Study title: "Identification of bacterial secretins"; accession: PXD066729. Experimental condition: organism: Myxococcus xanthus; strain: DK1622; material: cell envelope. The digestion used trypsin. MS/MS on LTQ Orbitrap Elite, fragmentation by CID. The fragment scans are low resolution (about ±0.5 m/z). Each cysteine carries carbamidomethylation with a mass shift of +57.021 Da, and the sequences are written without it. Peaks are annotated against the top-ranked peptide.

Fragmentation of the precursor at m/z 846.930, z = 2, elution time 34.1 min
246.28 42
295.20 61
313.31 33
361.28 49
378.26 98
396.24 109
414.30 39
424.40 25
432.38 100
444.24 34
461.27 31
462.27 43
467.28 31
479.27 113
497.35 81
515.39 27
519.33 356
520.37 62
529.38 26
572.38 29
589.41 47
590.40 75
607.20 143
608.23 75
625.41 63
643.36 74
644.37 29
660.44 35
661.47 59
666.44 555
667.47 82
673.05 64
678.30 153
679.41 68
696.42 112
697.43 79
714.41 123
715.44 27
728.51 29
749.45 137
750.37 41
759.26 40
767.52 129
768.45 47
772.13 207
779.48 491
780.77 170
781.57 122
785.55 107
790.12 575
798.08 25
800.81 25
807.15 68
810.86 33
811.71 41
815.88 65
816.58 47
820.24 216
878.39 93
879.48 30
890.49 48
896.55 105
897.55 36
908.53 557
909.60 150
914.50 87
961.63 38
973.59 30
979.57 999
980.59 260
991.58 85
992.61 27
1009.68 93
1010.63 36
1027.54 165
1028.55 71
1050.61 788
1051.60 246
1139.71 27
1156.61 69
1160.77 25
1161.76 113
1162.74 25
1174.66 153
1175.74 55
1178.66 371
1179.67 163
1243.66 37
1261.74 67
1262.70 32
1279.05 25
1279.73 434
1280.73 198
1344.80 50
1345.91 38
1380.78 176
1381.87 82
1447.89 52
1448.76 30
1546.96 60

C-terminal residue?
It is lysine (K).

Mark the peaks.
* 246.28 = y2 +VK
* 432.38 = y4 +GE
* 519.33 = y5 +S
* 666.44 = y6 +F
* 779.48 = y7 +L
* 908.53 = y8 +E
* 979.57 = y9 +A
* 1050.61 = y10 +A
* 1178.66 = y11 +Q
* 1279.73 = y12 +T
* 1380.78 = y13 +T
* 790.12 = y15^2+ +PT
* 313.31 = b4
* 515.39 = b6 +TT
* 643.36 = b7 +Q
* 714.41 = b8 +A
* 785.55 = b9 +A
* 914.50 = b10 +E
* 1027.54 = b11 +L
* 1174.66 = b12 +F
* 890.49 = y8-H2O
* 961.63 = y9-H2O
* 295.20 = b4-H2O
* 396.24 = b5-H2O
* 497.35 = b6-H2O
* 625.41 = b7-H2O
* 696.42 = b8-H2O
* 767.52 = b9-H2O
* 896.55 = b10-H2O
* 1156.61 = b12-H2O
* 1243.66 = b13-H2O
* 520.37 = y5 iso1
* 644.37 = b7 iso1
* 667.47 = y6 iso1
* 715.44 = b8 iso1
* 909.60 = y8 iso1
* 980.59 = y9 iso1
* 1028.55 = b11 iso1
* 1051.60 = y10 iso1
* 1175.74 = b12 iso1
* 1179.67 = y11 iso1
* 1280.73 = y12 iso1
* 1381.87 = y13 iso1

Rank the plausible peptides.
- GGPTTTQAAELFSGEVK, 99%